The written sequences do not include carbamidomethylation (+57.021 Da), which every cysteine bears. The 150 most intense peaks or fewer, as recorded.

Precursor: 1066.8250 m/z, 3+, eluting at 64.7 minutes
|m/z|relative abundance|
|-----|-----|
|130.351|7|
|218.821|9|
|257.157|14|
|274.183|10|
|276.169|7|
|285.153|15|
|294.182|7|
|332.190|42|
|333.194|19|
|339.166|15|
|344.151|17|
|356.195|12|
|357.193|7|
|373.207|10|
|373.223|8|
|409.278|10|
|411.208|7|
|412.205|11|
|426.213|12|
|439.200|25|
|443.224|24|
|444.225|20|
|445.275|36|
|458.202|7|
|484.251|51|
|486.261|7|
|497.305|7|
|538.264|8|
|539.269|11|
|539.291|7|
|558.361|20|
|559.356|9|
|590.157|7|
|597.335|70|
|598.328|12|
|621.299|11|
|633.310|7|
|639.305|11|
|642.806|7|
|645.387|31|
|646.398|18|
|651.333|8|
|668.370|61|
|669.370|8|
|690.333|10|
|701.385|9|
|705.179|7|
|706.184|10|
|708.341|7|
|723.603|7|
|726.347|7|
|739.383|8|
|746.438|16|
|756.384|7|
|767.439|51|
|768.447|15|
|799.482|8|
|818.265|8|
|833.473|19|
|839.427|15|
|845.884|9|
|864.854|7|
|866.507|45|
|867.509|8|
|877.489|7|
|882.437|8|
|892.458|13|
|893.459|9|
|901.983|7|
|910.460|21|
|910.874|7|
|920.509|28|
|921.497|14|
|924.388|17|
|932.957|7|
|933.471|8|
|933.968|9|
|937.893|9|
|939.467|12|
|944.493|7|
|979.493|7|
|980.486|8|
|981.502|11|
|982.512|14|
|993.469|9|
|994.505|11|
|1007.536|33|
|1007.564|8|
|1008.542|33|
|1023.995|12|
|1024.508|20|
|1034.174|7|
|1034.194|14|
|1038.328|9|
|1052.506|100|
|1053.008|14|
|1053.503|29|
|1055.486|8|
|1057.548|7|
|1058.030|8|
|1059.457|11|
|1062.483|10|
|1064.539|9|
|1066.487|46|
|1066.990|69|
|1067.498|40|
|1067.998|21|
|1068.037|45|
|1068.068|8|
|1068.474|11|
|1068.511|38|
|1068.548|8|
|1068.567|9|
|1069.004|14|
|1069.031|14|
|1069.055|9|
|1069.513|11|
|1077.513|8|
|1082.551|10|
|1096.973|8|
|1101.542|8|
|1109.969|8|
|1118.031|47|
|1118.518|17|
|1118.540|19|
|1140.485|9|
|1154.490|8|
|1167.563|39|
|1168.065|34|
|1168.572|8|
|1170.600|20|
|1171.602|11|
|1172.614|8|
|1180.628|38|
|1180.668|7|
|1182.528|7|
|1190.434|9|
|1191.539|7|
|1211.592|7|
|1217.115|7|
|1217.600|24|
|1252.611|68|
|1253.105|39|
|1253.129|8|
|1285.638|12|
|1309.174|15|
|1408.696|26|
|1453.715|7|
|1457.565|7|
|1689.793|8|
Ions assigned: y3 +GQK = 332.190, y4 +L = 445.275, y5 +L = 558.361, y6 +S = 645.387, y7 +T = 746.438, y8 +S = 833.473, y9 +S = 920.509, y10 +S = 1007.536, y11 +Y = 1170.600, y12 +D = 1285.638, y17 2+ = 937.893, b4 = 439.200, b5 +V = 538.264, b6 +T = 639.305, b7 +S = 726.347, b8 +I = 839.427, b9 +A = 910.460, b10 +A = 981.502, b11 +T = 1082.551, b12 +E = 1211.592, b14 +LE = 1453.715, y16-NH3 2+ = 864.854, b6-H2O = 621.299, b7-H2O = 708.341, b9-H2O = 892.458, b11-H2O = 1064.539, TSIA internal = 373.207, y3 iso1 = 333.194, b9-H2O iso1 = 893.459, b10 iso1 = 982.512, y10 iso1 = 1008.542, y11 iso1 = 1171.602, y11 iso2 = 1172.614
Proposed sequence: FAGYVTSIAATELEDDDDDYSSSTSLLGQK (0.99)
Elemental formula: C137H208N32O56; Error: +3.7 ppm; Bonds covered: 21 of 29; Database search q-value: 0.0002; Species: Homo sapiens; Measured neutral mass: 3197.453 Da; Stretches of unproven order: F1-Y4, G28-K30

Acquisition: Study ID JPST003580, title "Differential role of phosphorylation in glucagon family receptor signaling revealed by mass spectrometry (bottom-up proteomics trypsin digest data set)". Organism: Homo sapiens. Experimental condition: strain: FreeStyle 293-F; material: cells; treatment: biotinylated GCGR agonist; dose: 1 µM; time: 10 min. Proteins were subjected to digestion with trypsin.